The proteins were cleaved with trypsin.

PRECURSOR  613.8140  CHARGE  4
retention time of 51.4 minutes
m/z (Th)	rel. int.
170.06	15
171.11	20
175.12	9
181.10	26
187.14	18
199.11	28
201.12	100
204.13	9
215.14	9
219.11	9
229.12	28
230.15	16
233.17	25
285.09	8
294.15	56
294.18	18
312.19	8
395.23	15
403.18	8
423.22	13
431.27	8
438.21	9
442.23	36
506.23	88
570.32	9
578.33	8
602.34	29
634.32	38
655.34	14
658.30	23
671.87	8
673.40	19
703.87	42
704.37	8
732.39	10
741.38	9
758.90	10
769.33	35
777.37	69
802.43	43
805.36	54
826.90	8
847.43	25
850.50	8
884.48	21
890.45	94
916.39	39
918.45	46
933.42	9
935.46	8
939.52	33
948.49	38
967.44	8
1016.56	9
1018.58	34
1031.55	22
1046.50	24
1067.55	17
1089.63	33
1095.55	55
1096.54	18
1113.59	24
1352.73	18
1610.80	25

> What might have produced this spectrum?
HGDKGYFIQPTIFTNVKPDM[Oxidation]K
Estimated confidence: 0.99

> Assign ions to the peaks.
y2-CH4SO	230.15
y2	294.15
internal-PTI-H2O	294.18
internal-PTI	312.19
b7++	403.18
b4	438.21
y4-CH4SO	442.23
y4	506.23
y5	634.32
y11++	655.34
b6	658.30
y12-CH4SO++	671.87
y12++	703.87
y13-H2O++	758.90
a7	777.37
b7	805.36
y7	847.43
y8-CH4SO	884.48
a8	890.45
b8	918.45
y8	948.49
y9-CH4SO	1031.55
b9	1046.50
y9	1095.55

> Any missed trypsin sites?
It contains 1, located after K4.